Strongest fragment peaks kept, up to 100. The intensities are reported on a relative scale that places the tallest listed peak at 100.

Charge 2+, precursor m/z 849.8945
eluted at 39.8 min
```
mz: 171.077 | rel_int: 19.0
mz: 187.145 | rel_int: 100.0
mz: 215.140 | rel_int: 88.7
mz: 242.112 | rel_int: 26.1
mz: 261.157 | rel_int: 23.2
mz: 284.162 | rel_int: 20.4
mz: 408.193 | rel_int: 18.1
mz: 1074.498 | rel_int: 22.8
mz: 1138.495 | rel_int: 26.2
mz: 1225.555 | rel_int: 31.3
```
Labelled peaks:
261.16 → y3 +GGK
408.19 → y4 +M[Oxidation]
1138.50 → y11
1225.56 → y12 +S
215.14 → b2 +TL
284.16 → b3-H2O
187.15 → a2
Suggested sequence: TLSTASSESDAQLM[Oxidation]GGK
Est. probability: 90%
Modifications: oxidation on M14
Molecular formula: C67H115N19O30S
Intensity explained: 82%
Bonds covered: 5 of 16
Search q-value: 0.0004
Source protein: Cytochrome c-552/DMSO reductase-like haem-binding domain-containing protein (THAPSDRAFT_21306, B8BUJ6)
Residues: 223-239
Stretches of unproven order: T1-L2, S3-A5, S7-L13, G15-K17

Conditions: The peptides come from proteins digested with trypsin. The instrument used was Q Exactive.